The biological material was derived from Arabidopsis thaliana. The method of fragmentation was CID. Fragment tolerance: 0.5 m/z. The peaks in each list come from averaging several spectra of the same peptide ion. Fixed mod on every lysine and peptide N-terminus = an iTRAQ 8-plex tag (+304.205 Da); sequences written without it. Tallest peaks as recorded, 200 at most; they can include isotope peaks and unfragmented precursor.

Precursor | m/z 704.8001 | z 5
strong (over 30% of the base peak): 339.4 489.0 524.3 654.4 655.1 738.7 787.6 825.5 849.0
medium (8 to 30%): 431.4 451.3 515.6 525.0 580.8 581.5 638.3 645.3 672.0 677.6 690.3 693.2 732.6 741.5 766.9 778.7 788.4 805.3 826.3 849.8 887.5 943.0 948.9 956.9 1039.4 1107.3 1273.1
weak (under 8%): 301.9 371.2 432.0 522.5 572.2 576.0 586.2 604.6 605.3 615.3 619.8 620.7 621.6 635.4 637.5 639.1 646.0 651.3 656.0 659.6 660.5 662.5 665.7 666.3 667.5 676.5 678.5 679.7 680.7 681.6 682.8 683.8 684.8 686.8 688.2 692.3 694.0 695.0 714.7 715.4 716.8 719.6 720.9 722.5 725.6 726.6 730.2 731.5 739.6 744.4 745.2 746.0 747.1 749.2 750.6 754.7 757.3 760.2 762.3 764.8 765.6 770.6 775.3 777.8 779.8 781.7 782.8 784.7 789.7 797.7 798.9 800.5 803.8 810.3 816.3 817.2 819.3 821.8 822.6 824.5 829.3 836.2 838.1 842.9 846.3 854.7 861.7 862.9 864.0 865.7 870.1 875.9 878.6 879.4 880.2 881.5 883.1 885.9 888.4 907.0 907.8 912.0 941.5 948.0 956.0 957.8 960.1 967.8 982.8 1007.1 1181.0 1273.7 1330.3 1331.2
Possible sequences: {"SVEPAPKDPILGVTEAFLADPSPEK": "99%"}
Calculated mass: 3518.9640 Da; Share of listed intensity explained: 22%; Taxon: Arabidopsis thaliana
Marked peaks: 339.4 is y3++, 431.4 is y5++, 451.3 is y1+, 489.0 is y6++, 524.3 is y7++, 654.4 is y9++, 677.6 is y3+, 678.5 is y3+ isotope, 690.3 is y10++, 805.3 is y12++, 861.7 is y5+, 956.9 is b13++, 1107.3 is b16++, 1273.1 is b19++